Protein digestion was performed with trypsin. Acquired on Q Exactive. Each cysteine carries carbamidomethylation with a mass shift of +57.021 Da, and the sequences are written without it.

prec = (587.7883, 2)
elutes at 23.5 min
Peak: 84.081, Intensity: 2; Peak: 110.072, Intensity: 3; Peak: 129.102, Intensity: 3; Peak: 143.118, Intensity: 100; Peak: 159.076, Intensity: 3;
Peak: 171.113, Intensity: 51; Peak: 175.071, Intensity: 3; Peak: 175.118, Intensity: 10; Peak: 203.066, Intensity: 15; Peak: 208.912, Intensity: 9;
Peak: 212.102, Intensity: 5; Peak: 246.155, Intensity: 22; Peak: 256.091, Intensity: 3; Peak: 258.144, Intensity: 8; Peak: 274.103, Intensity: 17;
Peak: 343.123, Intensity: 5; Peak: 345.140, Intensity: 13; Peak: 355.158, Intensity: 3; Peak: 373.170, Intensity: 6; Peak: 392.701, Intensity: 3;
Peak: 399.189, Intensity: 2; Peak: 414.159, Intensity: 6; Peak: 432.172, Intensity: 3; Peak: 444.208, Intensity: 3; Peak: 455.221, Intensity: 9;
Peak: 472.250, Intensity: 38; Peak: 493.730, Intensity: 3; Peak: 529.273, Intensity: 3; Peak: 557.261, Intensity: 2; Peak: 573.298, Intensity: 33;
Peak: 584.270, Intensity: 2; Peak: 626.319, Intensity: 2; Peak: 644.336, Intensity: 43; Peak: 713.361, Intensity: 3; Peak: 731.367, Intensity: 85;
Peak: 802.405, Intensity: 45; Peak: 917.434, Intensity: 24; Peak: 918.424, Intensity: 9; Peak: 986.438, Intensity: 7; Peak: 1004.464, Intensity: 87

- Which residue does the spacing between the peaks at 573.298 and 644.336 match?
  Measured gap 71.038 versus residue mass 71.037: a match to alanine (A).

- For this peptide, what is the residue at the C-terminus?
  Arginine, written R.

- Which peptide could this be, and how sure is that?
  AVSDASATPEAR
Chance of being right: 99%

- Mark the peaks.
  175.118 y1 +R | 246.155 y2 +A | 472.250 y4 +PE | 573.298 y5 +T | 644.336 y6 +A | 731.367 y7 +S | 802.405 y8 +A | 917.434 y9 +D | 1004.464 y10 +S | 171.113 b2 +AV | 258.144 b3 +S | 373.170 b4 +D | 444.208 b5 +A | 455.221 y4-NH3 | 626.319 y6-H2O | 713.361 y7-H2O | 392.701 y8-H2O(2+) | 493.730 y10-H2O(2+) | 355.158 b4-H2O | 584.270 b7-H2O | 143.118 a2 | 159.076 int. AS | 175.071 int. SD-CO | 203.066 int. SD | 256.091 int. SDA-H2O | 274.103 int. SDA | 345.140 int. DASA | 399.189 int. ATPE

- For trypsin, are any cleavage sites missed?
  Count: 0.

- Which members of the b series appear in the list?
  b2, b3, b4 and b5.

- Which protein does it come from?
  ATP synthase subunit delta (atpH, A0A9R0P4Z2), residues 52 to 63.

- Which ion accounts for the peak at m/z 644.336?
  Peak at m/z 644.336, assigned y6: the last 6 residues (ATPEAR), charge 1+.